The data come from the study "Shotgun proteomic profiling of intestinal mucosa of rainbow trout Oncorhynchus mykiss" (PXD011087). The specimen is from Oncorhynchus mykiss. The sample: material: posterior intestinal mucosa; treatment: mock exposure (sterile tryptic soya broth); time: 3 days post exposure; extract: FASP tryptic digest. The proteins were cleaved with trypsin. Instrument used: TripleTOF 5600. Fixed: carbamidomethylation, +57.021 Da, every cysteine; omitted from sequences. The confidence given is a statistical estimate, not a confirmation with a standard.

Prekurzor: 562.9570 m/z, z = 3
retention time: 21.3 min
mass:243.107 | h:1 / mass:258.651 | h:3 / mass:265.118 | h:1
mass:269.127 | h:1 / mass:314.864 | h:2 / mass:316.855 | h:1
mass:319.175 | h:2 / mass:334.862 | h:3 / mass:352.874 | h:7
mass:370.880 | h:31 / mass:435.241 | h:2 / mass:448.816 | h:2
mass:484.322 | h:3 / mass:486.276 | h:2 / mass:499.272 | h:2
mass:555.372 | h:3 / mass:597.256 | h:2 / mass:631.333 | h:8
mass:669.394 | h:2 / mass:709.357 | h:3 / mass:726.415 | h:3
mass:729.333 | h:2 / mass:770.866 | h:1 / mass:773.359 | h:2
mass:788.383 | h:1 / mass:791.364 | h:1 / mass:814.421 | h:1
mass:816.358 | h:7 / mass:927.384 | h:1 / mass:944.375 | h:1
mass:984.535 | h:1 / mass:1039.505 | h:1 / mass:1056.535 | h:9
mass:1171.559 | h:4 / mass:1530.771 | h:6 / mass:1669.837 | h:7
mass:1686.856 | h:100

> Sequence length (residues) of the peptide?
Number of residues: 15.

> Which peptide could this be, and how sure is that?
RLTLANGQSDDRNAR
Est. probability: 0.99
Close rivals: none

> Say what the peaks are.
1686.856 parent | 1056.535 b10 | 631.333 y5 | 816.358 y7-NH3 | 1530.771 y14 | 1171.559 b11 | 484.322 b4 | 258.651 y4(2+) | 726.415 b7 | 555.372 b5 | 669.394 b6 | 499.272 y4-NH3 | 729.333 y6-NH3 | 1039.505 b10-NH3 | 243.107 internal ANG